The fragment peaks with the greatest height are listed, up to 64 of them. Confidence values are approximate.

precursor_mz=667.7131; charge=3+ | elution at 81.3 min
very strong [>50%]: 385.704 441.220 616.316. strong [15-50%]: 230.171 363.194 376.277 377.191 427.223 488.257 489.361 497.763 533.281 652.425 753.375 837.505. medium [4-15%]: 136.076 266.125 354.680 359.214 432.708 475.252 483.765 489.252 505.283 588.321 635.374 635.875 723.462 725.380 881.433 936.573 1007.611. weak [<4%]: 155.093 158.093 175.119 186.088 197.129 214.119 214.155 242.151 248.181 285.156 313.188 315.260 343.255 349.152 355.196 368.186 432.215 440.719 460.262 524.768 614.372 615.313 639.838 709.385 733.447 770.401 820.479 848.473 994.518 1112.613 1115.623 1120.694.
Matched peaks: 136.076 Imm-Y | 158.093 int. NA-CO | 186.088 int. NA | 214.119 int. VN | 214.155 int. QL-CO | 230.171 intact tag | 242.151 int. QL | 266.125 int. QH | 285.156 int. AVN | 313.188 int. QLA | 349.152 int. NAY | 359.214 b1 | 368.186 b4-H2O++ | 376.277 y1 | 377.191 b4++ | 432.215 b5-H2O++ | 432.708 b5-NH3++ | 441.220 b5++ | 460.262 a2 | 488.257 b2 | 489.252 b6-NH3++ | 489.361 y2 | 497.763 b6++ | 524.768 b7-NH3++ | 533.281 b7++ | 588.321 a3 | 616.316 b3 | 639.838 b9++ | 652.425 y3 | 723.462 y4 | 725.380 a4 | 753.375 b4 | 820.479 y5-NH3 | 837.505 y5 | 881.433 b5 | 936.573 y6 | 994.518 b6 | 1007.611 y7 | 1120.694 y8
Matches:
1. [+229.1629]-EEQHQLAVNAYLK[+229.1629]: near certain
Mods: a TMT 6/10/11-plex tag on the N-terminus and a TMT 6/10/11-plex tag on K13
Backbone bonds with an ion: 12 of 12
Protein match: Eukaryotic translation initiation factor 3 subunit A (Eif3a, P23116)
Residues: 547-559
Neutral mass: 2000.117 Da

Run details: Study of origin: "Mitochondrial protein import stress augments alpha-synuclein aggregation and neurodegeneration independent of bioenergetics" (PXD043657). The sample analysed here came from Mus musculus. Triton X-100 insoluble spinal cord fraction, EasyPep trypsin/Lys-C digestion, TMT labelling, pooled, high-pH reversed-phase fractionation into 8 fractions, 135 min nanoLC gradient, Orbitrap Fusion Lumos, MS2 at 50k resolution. Sample details: material: spinal cord, Triton X-100 insoluble fraction; extract: 0.5% Triton X-100 insoluble fraction. Peptides were produced with trypsin as the protease. The peptides were measured on Orbitrap Fusion Lumos.